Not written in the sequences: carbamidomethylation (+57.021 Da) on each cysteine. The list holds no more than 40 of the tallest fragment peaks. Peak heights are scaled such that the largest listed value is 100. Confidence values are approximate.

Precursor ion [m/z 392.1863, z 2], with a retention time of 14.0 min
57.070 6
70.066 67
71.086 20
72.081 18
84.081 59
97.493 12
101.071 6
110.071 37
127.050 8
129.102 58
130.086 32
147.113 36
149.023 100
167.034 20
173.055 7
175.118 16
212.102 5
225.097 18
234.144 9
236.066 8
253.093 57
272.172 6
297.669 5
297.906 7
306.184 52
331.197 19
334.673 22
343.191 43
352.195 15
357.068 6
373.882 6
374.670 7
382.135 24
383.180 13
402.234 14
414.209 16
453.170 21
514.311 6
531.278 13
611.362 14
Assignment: DHEAPSK
Match probability: 99%
Modified residues: none
Elemental formula: C32H50N10O13
Monoisotopic mass: 782.3559 Da
Intensity explained: 55%
Backbone bonds with an ion: 6 of 6
From protein: Cell growth-regulating nucleolar protein (Lyar, Q08288)
Precursor neutral mass: 782.358 Da
Interpreted peaks: 70.066 (imm(P)), 84.081 (imm(K-NH3)), 110.071 (imm(H)), 129.102 (y1-H2O), 130.086 (y1-NH3), 147.113 (y1), 225.097 (a2), 234.144 (y2), 253.093 (b2), 331.197 (y3), 334.673 (y6 2+), 382.135 (b3), 383.180 (precursor-H2O 2+), 402.234 (y4), 453.170 (b4), 531.278 (y5)

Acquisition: Sampled organism(s): Mus musculus. Experimental condition: material: embryonic stem cells. Protease: trypsin. Mass spectrometer: Q Exactive Plus.